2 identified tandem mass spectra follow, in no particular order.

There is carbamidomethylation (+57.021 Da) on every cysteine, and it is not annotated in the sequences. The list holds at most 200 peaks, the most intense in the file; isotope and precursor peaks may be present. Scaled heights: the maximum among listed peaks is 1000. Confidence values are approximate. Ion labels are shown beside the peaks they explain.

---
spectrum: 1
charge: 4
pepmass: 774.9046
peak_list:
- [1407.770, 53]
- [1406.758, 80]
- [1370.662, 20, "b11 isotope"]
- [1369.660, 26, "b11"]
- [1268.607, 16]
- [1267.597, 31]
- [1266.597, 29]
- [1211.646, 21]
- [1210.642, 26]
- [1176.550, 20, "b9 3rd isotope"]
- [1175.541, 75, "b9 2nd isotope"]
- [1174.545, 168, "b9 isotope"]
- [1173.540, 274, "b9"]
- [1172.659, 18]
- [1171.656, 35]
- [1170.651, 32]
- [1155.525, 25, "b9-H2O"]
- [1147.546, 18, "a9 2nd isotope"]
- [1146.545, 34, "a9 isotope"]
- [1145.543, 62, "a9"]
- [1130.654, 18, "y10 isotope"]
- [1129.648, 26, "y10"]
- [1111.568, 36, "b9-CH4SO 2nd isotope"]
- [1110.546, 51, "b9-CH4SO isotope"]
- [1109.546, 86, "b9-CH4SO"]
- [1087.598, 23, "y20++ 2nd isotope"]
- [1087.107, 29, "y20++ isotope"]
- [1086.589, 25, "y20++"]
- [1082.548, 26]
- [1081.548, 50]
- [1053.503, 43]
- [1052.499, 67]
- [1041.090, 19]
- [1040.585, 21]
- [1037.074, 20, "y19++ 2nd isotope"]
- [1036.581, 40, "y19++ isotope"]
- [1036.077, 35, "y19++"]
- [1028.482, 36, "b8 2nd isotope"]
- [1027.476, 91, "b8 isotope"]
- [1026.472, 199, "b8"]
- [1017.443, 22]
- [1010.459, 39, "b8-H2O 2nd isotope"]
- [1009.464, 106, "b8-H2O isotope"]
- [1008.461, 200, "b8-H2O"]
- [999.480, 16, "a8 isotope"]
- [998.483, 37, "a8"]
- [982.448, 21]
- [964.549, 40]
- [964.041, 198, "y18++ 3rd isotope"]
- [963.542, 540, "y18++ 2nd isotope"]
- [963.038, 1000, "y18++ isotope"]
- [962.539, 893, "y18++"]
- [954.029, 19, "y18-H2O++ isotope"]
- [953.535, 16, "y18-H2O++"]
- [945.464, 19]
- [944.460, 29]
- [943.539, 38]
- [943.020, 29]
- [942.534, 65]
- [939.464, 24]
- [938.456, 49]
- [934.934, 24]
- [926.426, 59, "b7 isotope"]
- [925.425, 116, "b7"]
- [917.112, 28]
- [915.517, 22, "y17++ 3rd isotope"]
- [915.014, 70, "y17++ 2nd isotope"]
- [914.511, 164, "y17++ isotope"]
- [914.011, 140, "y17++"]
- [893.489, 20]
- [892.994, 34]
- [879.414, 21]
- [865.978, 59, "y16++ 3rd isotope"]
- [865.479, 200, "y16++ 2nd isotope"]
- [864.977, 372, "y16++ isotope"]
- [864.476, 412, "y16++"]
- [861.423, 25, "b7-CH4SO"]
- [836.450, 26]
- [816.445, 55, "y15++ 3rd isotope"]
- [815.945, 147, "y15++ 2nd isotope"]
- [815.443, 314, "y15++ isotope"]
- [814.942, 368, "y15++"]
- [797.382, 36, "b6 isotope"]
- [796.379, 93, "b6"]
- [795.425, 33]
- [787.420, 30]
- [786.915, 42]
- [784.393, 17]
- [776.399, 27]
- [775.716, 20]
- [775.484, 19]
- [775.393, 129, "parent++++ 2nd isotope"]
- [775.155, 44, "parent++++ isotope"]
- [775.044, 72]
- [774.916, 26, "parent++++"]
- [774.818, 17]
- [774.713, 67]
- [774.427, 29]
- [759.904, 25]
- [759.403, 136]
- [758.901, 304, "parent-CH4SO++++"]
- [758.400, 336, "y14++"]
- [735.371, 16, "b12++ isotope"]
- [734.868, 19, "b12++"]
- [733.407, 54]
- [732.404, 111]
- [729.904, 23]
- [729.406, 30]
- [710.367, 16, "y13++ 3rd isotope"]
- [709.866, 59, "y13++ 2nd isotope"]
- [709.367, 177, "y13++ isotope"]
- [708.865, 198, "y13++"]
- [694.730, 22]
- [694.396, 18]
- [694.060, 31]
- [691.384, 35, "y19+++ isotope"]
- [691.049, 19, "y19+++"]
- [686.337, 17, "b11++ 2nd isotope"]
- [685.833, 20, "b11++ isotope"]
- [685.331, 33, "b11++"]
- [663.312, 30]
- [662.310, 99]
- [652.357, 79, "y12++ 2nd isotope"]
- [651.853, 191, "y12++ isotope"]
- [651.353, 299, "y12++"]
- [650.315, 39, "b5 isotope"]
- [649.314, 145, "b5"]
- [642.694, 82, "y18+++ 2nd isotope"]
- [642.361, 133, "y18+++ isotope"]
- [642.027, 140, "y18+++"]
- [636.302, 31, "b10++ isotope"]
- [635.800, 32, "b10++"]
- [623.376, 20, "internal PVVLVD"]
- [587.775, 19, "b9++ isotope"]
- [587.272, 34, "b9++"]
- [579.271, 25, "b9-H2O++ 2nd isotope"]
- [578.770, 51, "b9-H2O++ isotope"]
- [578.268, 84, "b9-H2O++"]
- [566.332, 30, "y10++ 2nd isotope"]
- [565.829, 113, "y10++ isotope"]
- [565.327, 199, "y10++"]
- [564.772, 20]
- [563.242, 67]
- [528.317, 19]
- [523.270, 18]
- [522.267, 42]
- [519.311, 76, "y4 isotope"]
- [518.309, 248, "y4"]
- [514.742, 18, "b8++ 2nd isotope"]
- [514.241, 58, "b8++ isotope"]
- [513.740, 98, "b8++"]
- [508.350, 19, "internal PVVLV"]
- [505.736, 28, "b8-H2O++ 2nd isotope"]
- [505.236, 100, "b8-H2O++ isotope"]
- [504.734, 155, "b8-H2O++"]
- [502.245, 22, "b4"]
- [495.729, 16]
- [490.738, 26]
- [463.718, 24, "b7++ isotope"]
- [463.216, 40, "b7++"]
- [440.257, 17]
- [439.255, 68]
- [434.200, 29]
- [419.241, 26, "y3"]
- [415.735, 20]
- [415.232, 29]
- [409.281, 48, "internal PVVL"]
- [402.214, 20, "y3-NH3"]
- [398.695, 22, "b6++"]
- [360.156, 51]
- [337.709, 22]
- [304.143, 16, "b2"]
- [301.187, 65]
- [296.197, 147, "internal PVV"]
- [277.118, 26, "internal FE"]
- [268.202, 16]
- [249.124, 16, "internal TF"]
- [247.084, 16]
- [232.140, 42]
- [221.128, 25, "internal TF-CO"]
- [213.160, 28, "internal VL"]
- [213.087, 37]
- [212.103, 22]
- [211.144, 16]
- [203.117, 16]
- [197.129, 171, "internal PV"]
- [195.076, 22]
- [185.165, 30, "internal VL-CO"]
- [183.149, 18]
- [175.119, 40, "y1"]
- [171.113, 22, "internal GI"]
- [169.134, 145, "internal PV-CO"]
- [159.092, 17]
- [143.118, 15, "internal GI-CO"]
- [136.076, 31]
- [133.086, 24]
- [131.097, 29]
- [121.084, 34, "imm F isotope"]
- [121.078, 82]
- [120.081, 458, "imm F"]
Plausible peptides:
1. RM(+15.99)PTFFETFPVVLVDGDGIVRADVPFR	0.99
Mods: oxidation on M2
Calculated monoisotopic mass: 3095.5903 Da
Precursor error: -0.3 ppm
Intensity explained: 81%
Residues whose order the peaks leave open: R1-M2, P3-T4, G16-D17, G18-D23, P25-F26

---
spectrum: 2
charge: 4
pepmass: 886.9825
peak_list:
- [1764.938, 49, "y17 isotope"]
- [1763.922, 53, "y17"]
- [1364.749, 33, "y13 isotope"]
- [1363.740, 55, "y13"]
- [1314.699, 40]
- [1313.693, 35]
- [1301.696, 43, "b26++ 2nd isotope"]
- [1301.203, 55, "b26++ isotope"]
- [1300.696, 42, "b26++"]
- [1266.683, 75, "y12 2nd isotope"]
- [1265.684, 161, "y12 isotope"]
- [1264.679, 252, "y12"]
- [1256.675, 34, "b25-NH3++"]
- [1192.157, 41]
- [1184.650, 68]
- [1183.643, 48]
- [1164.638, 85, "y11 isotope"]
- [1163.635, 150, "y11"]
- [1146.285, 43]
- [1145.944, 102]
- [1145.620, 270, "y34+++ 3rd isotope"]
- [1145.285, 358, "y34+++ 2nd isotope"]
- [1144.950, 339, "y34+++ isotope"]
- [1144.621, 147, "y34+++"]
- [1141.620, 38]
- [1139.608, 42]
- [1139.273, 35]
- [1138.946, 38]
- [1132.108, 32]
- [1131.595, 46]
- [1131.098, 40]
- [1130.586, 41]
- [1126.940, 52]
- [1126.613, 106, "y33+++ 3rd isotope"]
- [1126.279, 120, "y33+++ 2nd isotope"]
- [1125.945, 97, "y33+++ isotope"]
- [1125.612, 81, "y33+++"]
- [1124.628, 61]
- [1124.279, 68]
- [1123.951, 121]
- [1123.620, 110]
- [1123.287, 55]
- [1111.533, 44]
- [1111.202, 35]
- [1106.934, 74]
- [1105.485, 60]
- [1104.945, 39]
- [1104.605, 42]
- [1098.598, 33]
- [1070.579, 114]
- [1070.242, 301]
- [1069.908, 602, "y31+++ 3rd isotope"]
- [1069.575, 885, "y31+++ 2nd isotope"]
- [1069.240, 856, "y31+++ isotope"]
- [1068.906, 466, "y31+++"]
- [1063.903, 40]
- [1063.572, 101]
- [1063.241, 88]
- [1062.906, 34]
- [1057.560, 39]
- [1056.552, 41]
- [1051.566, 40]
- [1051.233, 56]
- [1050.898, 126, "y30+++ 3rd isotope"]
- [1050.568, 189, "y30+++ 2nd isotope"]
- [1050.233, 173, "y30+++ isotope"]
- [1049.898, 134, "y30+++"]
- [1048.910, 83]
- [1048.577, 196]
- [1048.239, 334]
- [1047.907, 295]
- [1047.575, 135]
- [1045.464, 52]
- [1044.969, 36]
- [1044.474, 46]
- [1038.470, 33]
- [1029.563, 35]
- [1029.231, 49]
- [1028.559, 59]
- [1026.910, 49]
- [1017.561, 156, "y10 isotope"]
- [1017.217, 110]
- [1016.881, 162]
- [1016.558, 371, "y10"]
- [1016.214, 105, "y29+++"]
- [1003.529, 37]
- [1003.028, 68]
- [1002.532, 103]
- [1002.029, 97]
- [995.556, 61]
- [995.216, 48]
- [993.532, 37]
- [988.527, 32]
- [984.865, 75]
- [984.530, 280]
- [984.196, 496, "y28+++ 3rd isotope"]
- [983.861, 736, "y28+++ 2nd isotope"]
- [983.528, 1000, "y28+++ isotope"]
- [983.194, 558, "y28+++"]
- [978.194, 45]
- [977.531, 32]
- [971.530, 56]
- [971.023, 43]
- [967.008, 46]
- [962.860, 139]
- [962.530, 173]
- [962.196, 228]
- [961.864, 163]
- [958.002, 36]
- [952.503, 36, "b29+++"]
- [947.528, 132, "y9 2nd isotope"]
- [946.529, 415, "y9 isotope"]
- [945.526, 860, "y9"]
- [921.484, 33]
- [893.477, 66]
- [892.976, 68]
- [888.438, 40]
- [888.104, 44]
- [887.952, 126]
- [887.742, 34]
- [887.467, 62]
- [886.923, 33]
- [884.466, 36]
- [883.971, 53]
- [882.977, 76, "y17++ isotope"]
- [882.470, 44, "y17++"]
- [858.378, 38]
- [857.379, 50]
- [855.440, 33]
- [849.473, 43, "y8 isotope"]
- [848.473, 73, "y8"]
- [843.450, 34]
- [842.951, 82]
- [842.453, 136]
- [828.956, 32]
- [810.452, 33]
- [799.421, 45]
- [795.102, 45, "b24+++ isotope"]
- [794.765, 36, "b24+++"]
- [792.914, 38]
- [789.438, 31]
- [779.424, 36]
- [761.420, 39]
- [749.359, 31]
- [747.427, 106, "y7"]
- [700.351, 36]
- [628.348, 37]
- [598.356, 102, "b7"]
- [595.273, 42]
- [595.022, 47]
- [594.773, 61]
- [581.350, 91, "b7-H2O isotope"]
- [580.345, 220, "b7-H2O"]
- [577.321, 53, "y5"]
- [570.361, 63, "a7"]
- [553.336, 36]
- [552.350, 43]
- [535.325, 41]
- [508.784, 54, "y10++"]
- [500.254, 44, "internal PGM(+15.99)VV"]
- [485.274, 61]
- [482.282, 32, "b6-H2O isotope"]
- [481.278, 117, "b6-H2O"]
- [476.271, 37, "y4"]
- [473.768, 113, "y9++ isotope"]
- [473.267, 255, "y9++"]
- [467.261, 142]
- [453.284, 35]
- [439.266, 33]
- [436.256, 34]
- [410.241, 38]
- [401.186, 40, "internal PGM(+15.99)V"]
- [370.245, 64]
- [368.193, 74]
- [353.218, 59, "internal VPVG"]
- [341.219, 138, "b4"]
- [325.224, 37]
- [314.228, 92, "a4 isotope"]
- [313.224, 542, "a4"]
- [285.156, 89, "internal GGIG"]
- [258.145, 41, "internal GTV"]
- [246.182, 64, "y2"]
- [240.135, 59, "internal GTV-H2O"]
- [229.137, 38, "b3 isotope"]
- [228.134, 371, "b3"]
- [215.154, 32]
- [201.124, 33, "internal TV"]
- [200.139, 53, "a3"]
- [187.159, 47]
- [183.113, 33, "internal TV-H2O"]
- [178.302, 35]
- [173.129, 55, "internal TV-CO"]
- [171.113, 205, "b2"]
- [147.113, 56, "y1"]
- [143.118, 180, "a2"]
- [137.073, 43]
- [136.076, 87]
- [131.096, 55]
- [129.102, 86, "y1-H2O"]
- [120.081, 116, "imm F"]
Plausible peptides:
1. IGGIGTVPVGRVETGM(+15.99)IKPGM(+15.99)VVTFAPTGLTTEVK	0.99
Mods: oxidation on M16 and oxidation on M21
Calculated monoisotopic mass: 3543.9045 Da
Precursor error: -1.0 ppm
Intensity explained: 64%
Residues whose order the peaks leave open: P8-K18, P19-V22, T32-E33

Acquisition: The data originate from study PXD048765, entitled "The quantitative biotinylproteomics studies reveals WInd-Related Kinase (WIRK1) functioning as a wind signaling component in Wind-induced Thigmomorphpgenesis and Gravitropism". Sample source (organism): Arabidopsis thaliana. The peptides were measured on Orbitrap Fusion Lumos.